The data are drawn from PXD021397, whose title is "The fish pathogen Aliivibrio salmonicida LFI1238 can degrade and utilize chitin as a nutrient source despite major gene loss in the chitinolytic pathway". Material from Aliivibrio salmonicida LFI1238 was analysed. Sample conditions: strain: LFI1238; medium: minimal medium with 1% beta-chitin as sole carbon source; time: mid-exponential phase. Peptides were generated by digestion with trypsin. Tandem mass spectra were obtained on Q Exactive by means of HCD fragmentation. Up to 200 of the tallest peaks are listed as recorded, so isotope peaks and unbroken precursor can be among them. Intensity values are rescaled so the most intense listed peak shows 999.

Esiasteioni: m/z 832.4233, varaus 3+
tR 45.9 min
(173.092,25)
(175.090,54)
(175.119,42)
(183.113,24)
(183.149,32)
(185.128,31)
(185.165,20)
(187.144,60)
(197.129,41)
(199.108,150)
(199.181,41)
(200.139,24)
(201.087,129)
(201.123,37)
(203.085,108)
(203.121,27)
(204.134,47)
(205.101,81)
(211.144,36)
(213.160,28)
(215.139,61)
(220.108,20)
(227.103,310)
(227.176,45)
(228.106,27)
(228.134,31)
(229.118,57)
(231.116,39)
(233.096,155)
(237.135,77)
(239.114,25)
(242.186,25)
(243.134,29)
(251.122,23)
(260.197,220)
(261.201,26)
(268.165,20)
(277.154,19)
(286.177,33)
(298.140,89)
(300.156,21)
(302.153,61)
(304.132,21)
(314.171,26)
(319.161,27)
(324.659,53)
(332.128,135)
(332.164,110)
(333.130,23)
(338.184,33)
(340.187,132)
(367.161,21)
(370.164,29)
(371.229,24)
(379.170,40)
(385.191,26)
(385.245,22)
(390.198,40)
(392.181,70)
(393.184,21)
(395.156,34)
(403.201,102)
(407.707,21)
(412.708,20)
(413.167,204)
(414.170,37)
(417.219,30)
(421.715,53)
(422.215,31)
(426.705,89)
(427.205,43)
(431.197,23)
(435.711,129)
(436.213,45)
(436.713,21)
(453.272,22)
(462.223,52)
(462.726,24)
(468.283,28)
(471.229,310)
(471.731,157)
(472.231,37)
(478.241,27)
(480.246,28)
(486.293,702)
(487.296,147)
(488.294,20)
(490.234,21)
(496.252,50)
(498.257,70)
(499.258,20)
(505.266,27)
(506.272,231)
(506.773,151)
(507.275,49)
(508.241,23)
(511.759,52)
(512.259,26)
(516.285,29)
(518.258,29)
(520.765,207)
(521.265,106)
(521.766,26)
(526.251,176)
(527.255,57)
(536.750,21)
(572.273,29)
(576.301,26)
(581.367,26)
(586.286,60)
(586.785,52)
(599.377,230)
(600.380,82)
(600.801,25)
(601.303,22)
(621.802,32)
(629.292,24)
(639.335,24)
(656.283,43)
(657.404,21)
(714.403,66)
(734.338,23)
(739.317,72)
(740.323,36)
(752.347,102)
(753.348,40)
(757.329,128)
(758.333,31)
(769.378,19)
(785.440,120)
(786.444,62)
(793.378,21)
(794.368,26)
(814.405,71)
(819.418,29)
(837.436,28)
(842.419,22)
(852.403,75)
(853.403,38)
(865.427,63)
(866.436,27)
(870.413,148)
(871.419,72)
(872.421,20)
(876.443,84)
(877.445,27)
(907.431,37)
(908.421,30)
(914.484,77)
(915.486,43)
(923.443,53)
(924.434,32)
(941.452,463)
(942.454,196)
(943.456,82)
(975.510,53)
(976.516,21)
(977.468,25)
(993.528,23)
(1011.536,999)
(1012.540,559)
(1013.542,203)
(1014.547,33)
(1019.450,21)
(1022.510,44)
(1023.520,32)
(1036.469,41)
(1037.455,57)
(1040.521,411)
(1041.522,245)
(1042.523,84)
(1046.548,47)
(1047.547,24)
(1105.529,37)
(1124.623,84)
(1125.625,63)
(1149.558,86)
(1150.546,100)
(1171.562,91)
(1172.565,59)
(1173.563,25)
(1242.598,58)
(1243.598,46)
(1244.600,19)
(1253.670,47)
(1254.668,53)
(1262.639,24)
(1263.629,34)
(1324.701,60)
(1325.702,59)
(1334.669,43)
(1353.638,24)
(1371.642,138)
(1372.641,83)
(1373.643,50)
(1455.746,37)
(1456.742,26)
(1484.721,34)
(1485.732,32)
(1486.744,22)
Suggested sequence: VHTSAC(cam)TIAVMAEIPEADLPEIK
Conf.: 99%
Formula: C108H179N27O36S2; Backbone bonds with an ion: 18 of 22; Source protein: Peptide chain release factor 1 (prfA, B6EHH5); Residues the ladder does not order: V1-H2, S4-A5, P20-E21, I22-K23
Ion assignments:
260.197	y2
486.293	y4
599.377	y5
714.403	y6
785.440	y7
914.484	y8
1011.536	y9
506.272	y9^2
1124.623	y10
1253.670	y11
1324.701	y12
1455.746	y13
237.135	b2
338.184	b3
496.252	b5
656.283	b6
757.329	b7
379.170	b7^2
870.413	b8
435.711	b8^2
941.452	b9
471.229	b9^2
1040.521	b10
520.765	b10^2
1171.562	b11
586.286	b11^2
1242.598	b12
621.802	b12^2
1371.642	b13
1484.721	b14
242.186	y2-H2O
371.229	y3-H2O
468.283	y4-H2O
581.367	y5-H2O
993.528	y9-H2O
478.241	b5-H2O
739.317	b7-H2O
370.164	b7-H2O^2
852.403	b8-H2O
426.705	b8-H2O^2
923.443	b9-H2O
462.223	b9-H2O^2
1022.510	b10-H2O
511.759	b10-H2O^2
1353.638	b13-H2O
842.419	a8
173.092	internal AE-CO
175.090	internal MA-CO
183.149	internal IP-CO
185.128	internal IA
187.144	internal TI-CO
197.129	internal TI-H2O
199.108	internal PE-CO
201.087	internal AE
201.123	internal DL-CO
203.085	internal MA
203.121	internal VM-CO
211.144	internal IP
215.139	internal TI
227.103	internal PE
229.118	internal DL
231.116	internal VM
239.114	internal HT
243.134	internal EI
268.165	internal TIA-H2O
286.177	internal TIA
298.140	internal PEA
300.156	internal ADL
302.153	internal AVM
314.171	internal AEI
332.128	internal MAE
340.187	internal EIP
385.245	internal TIAV
413.167	internal PEAD
431.197	internal VMAE
453.272	internal LPEI
526.251	internal PEADL
228.106	internal PE+i
261.201	y2+i
333.130	internal MAE+i
414.170	internal PEAD+i
427.205	b8-H2O^2+i
436.213	b8^2+i
436.713	b8^2+2i
462.726	b9-H2O^2+i
471.731	b9^2+i
472.231	b9^2+2i
487.296	y4+i
506.773	y9^2+i
507.275	y9^2+2i
512.259	b10-H2O^2+i
521.265	b10^2+i
521.766	b10^2+2i
527.255	internal PEADL+i
586.785	b11^2+i
600.380	y5+i
740.323	b7-H2O+i
758.333	b7+i
786.444	y7+i
853.403	b8-H2O+i
871.419	b8+i
872.421	b8+2i
915.486	y8+i
942.454	b9+i
943.456	b9+2i
1012.540	y9+i
1013.542	y9+2i
1014.547	y9+3i
1023.520	b10-H2O+i
1041.522	b10+i
1042.523	b10+2i
1125.625	y10+i
1172.565	b11+i
1173.563	b11+2i
1243.598	b12+i
1244.600	b12+2i
1254.668	y11+i
1325.702	y12+i
1372.641	b13+i
1373.643	b13+2i
1456.742	y13+i
1485.732	b14+i
1486.744	b14+2i